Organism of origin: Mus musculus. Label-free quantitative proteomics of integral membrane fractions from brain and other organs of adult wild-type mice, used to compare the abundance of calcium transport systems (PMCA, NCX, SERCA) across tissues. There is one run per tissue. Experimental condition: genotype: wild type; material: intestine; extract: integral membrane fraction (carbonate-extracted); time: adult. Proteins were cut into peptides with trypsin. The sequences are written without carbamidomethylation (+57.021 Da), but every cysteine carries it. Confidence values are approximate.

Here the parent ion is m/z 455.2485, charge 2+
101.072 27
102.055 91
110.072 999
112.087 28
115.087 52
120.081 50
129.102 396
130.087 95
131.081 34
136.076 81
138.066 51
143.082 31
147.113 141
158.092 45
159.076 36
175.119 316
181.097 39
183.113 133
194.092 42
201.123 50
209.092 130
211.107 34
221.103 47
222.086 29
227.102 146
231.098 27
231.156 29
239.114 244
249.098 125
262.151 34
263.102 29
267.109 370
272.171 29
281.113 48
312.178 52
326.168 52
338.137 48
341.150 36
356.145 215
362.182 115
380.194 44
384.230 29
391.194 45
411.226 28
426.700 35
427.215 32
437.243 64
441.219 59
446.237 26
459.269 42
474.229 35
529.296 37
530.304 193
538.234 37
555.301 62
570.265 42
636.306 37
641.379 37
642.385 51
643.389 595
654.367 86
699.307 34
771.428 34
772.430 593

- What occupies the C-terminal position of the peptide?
  R, arginine.

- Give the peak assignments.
  175.119,y1 +R
459.269,y4 +NAV
530.304,y5 +A
643.389,y6 +I
772.430,y7 +E
267.109,b2 +HE
380.194,b3 +I
636.306,b6 +ANA
158.092,y1-NH3
249.098,b2-H2O
362.182,b3-H2O
239.114,a2
102.055,imm E
110.072,imm H
112.087,imm R-NH3

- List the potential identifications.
  HEIANAVR (confidence 99%)